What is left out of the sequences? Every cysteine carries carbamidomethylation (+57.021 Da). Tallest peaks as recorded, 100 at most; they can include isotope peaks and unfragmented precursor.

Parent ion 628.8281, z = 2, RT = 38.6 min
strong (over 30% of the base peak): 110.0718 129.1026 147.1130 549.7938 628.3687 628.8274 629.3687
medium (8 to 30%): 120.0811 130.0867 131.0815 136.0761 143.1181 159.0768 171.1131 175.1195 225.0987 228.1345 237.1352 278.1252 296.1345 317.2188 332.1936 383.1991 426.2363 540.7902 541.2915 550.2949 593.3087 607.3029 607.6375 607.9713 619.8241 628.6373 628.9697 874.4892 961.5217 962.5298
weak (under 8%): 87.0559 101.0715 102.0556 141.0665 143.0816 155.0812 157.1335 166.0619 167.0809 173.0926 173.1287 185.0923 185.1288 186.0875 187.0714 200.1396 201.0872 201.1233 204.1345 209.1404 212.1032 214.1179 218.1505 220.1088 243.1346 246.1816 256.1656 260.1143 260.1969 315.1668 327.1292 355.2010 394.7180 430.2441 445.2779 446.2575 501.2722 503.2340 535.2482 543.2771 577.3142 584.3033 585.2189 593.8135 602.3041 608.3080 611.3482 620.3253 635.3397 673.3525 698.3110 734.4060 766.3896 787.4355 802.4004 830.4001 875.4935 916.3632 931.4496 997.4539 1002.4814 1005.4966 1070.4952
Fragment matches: 147.1130: y1+ +K | 260.1969: y2+ +I | 317.2188: y3+ +G | 446.2575: y4+ +E | 874.4892: y8+ | 961.5217: y9+ +S | 549.7938: y10++ +H | 593.3087: y11++ +S | 159.0768: b2+ +AS | 296.1345: b3+ +H | 698.3110: b7+ | 997.4539: b10+ +LEG | 129.1026: y1-H2O+ | 130.0867: y1-NH3+ | 540.7902: y10-H2O++ | 584.3033: y11-H2O++ | 141.0665: b2-H2O+ | 278.1252: b3-H2O+ | 131.0815: a2+ | 619.8241: parent-H2O++ | 628.8274: parent++ | 102.0556: Imm-E | 110.0718: Imm-H | 541.2915: y10-H2O++ M+1 | 550.2949: y10++ M+1 | 593.8135: y11++ M+1 | 620.3253: parent-H2O++ M+1 | 875.4935: y8+ M+1 | 962.5298: y9+ M+1
Peptide matches:
  ASHSSDILEGIK: 99%
Modified residues: none | Monoisotopic mass: 1255.6408 Da | Precursor error: +0.6 ppm | Explained intensity: 41% | Backbone bonds with an ion: 9 of 11 | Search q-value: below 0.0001 | Protein's organism: Ectocarpus siliculosus | Measured neutral mass: 1255.642 Da | Order not fixed by the main ion series: S5-I7

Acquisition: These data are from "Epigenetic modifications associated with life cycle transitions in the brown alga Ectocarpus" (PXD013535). The biological material was derived from Ectocarpus siliculosus. Recorded for this sample: strain: Ec32; material: histones from isolated nuclei; extract: acid-extracted histones, SDS-PAGE gel band, protease digest. Proteolysis was carried out with trypsin. These are HCD spectra acquired on Q Exactive HF-X.